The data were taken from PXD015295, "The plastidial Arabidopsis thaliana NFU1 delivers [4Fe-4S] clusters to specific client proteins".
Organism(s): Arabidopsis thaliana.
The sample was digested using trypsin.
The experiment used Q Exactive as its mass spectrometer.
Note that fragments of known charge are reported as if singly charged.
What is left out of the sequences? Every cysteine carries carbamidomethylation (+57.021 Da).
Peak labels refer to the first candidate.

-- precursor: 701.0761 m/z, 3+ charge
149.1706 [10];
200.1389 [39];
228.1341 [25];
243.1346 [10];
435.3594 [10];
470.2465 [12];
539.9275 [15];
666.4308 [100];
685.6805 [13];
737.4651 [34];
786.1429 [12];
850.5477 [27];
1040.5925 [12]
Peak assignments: [(666.4308, "y6"), (737.4651, "y7 +A"), (850.5477, "y8 +I"), (228.1341, "b2 +NI"), (200.1389, "a2")]
Proposed sequence: NININEQLQALIAPAILPR
Probability: 0.60
Measured neutral mass: 2100.206 Da